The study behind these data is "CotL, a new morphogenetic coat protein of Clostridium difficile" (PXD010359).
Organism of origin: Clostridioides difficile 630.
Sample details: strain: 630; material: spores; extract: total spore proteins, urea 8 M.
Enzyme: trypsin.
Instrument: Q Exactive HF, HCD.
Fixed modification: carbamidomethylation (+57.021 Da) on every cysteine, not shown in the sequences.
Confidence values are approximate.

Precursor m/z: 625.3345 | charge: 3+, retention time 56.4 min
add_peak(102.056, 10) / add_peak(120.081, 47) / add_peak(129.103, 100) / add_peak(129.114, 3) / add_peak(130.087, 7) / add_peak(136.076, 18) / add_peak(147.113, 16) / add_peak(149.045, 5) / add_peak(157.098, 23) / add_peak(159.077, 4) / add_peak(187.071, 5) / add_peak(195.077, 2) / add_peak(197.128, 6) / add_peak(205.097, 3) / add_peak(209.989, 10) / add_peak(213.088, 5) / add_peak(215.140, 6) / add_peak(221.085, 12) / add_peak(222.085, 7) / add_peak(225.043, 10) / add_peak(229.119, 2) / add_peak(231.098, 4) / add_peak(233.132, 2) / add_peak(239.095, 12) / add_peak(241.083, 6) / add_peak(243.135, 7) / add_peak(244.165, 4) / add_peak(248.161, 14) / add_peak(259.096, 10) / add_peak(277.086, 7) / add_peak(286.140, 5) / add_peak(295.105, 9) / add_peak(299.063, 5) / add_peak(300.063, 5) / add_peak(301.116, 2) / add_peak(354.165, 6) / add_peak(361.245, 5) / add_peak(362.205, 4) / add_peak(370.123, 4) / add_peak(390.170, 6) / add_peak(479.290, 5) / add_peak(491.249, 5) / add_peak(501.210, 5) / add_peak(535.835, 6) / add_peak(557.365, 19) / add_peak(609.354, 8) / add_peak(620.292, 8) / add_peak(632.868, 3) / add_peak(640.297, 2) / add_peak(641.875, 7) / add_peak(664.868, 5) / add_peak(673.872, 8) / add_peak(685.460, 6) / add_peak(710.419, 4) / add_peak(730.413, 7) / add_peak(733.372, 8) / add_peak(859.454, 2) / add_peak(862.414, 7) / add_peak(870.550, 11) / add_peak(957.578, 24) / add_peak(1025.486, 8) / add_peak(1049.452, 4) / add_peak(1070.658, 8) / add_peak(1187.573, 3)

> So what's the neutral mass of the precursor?
The expression (m/z − 1.00728) × 3 evaluates to 1872.982 Da.

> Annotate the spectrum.
102.06 immonium E
129.10 a2
130.09 y1-NH3
147.11 y1
157.10 b2
197.13 internal PV
215.14 internal IT
229.12 internal VE
243.14 internal EL
248.16 y2
277.09 internal EM[Oxidation]
286.14 b3
361.25 y3
390.17 internal LEM[Oxidation]
479.29 y9++
535.84 y10++
557.37 y5
609.35 y11++
641.88 y12-CH4SO++
664.87 y12-H2O++
673.87 y12++
685.46 y6
730.41 y13++
859.45 y15++
870.55 y8
957.58 y9
1070.66 y10

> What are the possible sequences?
- GVEELEM[Oxidation]ISGQKPVITK	0.99